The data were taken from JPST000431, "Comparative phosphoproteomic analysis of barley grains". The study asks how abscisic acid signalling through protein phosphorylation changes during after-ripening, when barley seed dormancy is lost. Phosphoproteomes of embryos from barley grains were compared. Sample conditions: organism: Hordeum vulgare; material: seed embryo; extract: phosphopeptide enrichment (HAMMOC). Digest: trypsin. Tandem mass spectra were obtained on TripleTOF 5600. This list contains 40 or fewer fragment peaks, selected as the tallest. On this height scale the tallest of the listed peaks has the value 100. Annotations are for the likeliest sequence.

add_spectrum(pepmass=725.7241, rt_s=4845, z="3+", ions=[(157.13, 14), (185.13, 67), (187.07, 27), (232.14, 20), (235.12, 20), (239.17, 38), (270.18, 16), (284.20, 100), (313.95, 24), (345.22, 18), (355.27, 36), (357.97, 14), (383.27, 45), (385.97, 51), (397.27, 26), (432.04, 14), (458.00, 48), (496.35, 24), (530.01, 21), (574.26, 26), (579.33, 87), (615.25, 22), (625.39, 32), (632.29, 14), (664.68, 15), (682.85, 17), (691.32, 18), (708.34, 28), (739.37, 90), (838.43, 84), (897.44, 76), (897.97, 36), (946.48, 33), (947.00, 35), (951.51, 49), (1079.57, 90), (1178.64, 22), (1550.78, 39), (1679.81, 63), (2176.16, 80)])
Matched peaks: b3 (284.20); y9 (1079.57); y6 (739.37); y5 (579.33); y7 (838.43); b2 (185.13); y15 (1679.81); y8 (951.51); b4 (383.27); y14 (1550.78); a4 (355.27); y17^2 (946.48); b6 (625.39); EG internal (187.07); b5 (496.35); y10 (1178.64); y2 (232.14); y3 (345.22); y12^2 (682.85); AVV internal (270.18); a2 (157.13)
Sequence: LAVVLEGEGEVQIVC(cam)PHLGR
Confidence in the match: high
Mods: carbamidomethylation on C15; Chemical formula: C95H159N27O29S; Calculated monoisotopic mass: 2174.1518 Da; Error: -0.6 ppm; Share of listed intensity explained: 62%; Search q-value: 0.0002; Measured neutral mass: 2174.150 Da